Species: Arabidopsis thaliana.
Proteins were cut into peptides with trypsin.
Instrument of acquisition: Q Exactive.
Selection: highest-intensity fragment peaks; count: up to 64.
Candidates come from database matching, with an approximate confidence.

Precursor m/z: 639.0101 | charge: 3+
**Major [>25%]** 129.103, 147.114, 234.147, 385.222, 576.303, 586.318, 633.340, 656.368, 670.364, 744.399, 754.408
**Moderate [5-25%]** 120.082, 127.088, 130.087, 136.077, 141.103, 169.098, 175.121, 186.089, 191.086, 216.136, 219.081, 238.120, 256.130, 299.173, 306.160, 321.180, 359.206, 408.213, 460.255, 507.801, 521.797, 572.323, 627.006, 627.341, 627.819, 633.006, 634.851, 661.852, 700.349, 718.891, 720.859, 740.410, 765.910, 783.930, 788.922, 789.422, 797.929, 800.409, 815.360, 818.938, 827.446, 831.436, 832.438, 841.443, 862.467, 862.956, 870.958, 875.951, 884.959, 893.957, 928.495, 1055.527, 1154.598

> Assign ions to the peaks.
127.088 (b2-NH3(2+)); 129.103 (y1-H2O); 130.087 (y1-NH3); 136.077 (imm. Y); 141.103 (int. PA-CO); 147.114 (y1); 169.098 (int. PA); 216.136 (y2-H2O); 234.147 (y2); 238.120 (int. PAS-H2O); 256.130 (int. PAS); 321.180 (y3); 385.222 (b3); 408.213 (y4); 521.797 (b9(2+)); 576.303 (y6); 586.318 (b10(2+)); 633.006 (precursor-H2O(3+)); 633.340 (precursor-NH3(3+)); 634.851 (b11(2+)); 661.852 (b12-NH3(2+)); 670.364 (b12(2+)); 718.891 (b13(2+)); 744.399 (y8); 754.408 (b14(2+)); 765.910 (y15(2+)); 788.922 (b15-H2O(2+)); 789.422 (b15-H2O(2+) M+1); 797.929 (b15(2+)); 832.438 (b16-H2O(2+)); 841.443 (b16(2+)); 870.958 (y17-H2O(2+)); 875.951 (b17-H2O(2+)); 884.959 (b17(2+)); 1154.598 (b10-NH3)

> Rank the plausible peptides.
RLDGRPLAYEPAPASSSK - 99%